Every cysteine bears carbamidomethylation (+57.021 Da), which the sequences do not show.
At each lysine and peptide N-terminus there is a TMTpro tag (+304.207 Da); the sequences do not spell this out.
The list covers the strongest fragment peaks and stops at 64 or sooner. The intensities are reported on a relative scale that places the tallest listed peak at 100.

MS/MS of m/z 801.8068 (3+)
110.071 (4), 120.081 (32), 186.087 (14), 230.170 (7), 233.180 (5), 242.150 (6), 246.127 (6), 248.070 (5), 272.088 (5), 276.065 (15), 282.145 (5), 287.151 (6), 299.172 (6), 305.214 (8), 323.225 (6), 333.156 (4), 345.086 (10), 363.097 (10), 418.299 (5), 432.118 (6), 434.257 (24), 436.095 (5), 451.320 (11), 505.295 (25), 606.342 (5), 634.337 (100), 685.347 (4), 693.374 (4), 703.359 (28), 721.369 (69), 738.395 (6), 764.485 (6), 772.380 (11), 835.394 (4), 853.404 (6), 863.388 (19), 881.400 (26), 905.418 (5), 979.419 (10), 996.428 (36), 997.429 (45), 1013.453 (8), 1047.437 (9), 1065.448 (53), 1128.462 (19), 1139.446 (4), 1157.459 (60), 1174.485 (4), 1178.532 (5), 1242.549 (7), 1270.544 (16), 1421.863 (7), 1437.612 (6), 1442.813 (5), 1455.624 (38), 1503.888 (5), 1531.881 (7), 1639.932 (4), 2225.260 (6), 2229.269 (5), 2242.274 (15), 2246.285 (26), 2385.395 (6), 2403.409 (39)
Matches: none found
Precursor neutral mass: 2402.399 Da

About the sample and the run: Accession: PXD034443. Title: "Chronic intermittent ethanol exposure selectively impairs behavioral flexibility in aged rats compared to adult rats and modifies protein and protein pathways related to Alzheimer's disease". The sample under study is from Rattus norvegicus. Sample conditions: material: hippocampus; time: aged (70 weeks old at start); tmt mix: ethanol gavage and water gavage rats; fraction: 12. The protein sample was treated with trypsin for digestion. For these measurements the instrument was Q Exactive HF.